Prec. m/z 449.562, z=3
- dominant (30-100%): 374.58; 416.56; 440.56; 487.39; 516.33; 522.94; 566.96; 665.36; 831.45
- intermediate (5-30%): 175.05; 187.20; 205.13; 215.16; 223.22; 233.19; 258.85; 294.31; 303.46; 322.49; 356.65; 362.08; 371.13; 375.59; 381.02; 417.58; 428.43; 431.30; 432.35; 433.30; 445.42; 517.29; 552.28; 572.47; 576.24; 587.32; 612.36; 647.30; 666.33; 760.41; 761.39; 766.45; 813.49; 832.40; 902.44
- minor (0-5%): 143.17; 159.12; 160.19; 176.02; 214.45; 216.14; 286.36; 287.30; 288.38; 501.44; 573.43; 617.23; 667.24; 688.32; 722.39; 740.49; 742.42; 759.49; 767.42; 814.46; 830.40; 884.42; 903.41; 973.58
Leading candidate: TLMDADLAAAAQR, probability 99%
Modifications: none; Intensity explained: 58%; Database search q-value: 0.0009; Protein match: ABC transporter (sll0759, Q55619); Residues: 322-334; Stretches of unproven order: T1-L2, D4-D6
Fragment ions: 175.05 y1, 187.20 a2, 215.16 b2, 223.22 y4^2, 258.85 y5^2, 294.31 y6^2, 381.02 b7^2, 416.56 b8^2, 445.42 y4, 487.39 b10^2, 501.44 y10^2, 516.33 y5, 517.29 y5+i, 522.94 b11^2, 566.96 y11^2, 647.30 b6, 742.42 b7-H2O, 760.41 b7, 761.39 b7+i, 813.49 b8-H2O, 814.46 b8-H2O+i, 831.45 b8, 832.40 b8+i, 902.44 b9, 903.41 b9+i, 973.58 b10

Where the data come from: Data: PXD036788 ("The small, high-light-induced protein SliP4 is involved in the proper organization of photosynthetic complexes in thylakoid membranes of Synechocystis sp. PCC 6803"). The origin of the sample is Synechocystis sp. PCC 6803. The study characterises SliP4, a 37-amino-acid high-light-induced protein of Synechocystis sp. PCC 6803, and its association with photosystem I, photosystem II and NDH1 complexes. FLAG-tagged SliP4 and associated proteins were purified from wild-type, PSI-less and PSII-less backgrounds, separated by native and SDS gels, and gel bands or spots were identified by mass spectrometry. The peptides result from digestion with trypsin. Recorded on LTQ Orbitrap Velos. The fragment scans are low resolution (about ±0.5 m/z).